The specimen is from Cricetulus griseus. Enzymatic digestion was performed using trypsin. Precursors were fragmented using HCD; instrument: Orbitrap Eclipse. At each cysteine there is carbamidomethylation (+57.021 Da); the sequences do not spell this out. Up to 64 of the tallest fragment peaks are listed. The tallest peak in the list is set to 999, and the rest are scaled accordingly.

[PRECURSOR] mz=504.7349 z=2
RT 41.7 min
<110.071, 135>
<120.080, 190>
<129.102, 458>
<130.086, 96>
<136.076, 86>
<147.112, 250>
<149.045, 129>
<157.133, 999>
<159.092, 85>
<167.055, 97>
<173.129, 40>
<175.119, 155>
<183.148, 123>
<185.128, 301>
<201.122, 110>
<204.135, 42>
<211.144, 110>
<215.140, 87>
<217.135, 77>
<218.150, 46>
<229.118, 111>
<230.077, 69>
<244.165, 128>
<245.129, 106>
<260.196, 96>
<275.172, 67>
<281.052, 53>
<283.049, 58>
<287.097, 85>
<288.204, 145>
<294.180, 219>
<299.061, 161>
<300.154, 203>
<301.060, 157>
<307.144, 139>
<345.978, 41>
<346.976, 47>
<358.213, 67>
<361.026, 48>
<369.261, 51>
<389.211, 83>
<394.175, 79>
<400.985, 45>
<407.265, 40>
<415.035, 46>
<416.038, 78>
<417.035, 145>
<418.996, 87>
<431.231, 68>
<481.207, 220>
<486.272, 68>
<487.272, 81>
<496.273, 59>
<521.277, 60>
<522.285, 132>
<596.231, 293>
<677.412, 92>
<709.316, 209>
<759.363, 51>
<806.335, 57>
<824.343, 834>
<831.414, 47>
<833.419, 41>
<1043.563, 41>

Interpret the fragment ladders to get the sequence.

Precursor at m/z 504.7349 and 2+, hence neutral mass 1007.455 Da.

From the C-terminus, the y series, with water plus one proton (19.018) as its origin:
y1 147.112: +128.094 = K
y2 307.144: +160.032 = C(+57.02)
y3 394.175: +87.031 = S
y4 481.207: +87.032 = S
y5 596.231: +115.024 = D
y6 709.316: +113.085 = L/I
y7 824.343: +115.027 = D
Interval from the last y ion to the full peptide (MH+): 184.12 = possibly A + L/I (order not shown)

Beginning at a proton (1.007), read the b ions from the N-terminus:
b2 185.128: +184.121 = possibly A + L/I (order not shown)
b3 300.154: +115.026 = D

Sequence with mass gaps: <gap 184.121>DLDSSCK. I and L are not distinguished.

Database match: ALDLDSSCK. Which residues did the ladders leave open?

184.121: AL, 184.121 by calculation
Whole peptide: calculated 1007.459 Da, measured 1007.455.

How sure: high
Ion assignments:
129.102 → y1-H2O+
130.086 → y1-NH3+
147.112 → y1+
157.133 → a2+
185.128 → b2+
201.122 → internal LD-CO
229.118 → internal LD
300.154 → b3+
307.144 → y2+
394.175 → y3+
481.207 → y4+
596.231 → y5+
709.316 → y6+
806.335 → y7-H2O+
824.343 → y7+